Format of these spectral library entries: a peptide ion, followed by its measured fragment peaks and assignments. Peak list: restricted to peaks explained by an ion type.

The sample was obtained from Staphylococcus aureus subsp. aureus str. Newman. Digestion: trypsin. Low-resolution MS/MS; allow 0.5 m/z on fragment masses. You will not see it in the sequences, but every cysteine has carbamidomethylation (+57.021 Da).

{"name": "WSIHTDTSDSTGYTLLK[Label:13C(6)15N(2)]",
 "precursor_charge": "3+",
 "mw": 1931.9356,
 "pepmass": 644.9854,
 "mz_values": [381.32,402.31,482.34,522.28,556.83,565.67,607.33,616.11,702.50,803.68,874.06,890.38,928.29,1005.72,1043.48,1044.62],
 "intensity_values": [8,9,11,34,32,29,45,37,100,47,15,56,16,11,21,7],
 "assignment": ["y3","y7++","y4","b9++","b10-H2O++","b10++","b5-H2O or b11-H2O++","b11++","y6","y7","y16++","y8 or b16++","b8","y9","b9","b9 isotope"]}
How sure: 99%

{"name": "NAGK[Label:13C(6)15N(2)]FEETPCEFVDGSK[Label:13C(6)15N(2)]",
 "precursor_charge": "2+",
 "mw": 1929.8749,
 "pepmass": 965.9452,
 "mz_values": [299.23,414.37,508.41,513.44,526.52,655.42,660.48,784.51,789.65,845.03,867.47,873.62,885.56,908.89,1028.60,1046.62,1047.66,1129.56,1147.63,1148.73,1258.66,1271.71,1276.71,1277.82,1387.65,1405.76,1418.86,1517.87,1534.76,1552.84,1553.85,1615.94,1632.90,1633.79],
 "intensity_values": [7,4,5,5,6,11,9,11,6,15,10,48,36,28,8,100,15,5,60,4,8,9,29,7,7,31,6,9,4,52,17,8,25,15],
 "assignment": ["y3","y4","b5-H2O","y5","b5","b6","y6","b7","y7","y14++","b8-H2O","y15++","b8","y16++","y9-H2O","y9","y9 isotope","y10-H2O","y10","y10 isotope","y11-H2O","b11","y11","y11 isotope","y12-H2O","y12","b12","b13","y13-H2O","y13","y13 isotope","b14-NH3","b14","b14 isotope"]}
How sure: 99%

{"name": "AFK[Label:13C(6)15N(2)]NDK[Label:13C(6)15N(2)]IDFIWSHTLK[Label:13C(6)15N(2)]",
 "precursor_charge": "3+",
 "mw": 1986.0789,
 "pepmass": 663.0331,
 "mz_values": [191.14,447.05,474.83,506.41,520.26,548.44,578.16,584.41,590.57,593.43,604.80,639.52,720.57,759.91,761.52,779.49,780.54,810.34,817.19,851.77,860.70,885.23,892.70,908.25,917.28,948.71,1039.72,1040.64,1095.74,1154.73,1155.71],
 "intensity_values": [3,5,22,10,16,16,13,21,66,25,19,20,8,7,9,100,27,8,56,11,17,61,14,15,22,13,12,5,7,8,6],
 "assignment": ["a2","y7++","b8++","y4","y8++","b9++","y9++","b5","y14+++","y5","b10++","y15+++","b6","y12++","y6-H2O","y6","y6 isotope","b13++","y13++","b14-H2O++","b14++","y14++","y7","b15-H2O++","b15++","b8","y8","y8 isotope","b9","y9","y9 isotope"]}
How sure: 99%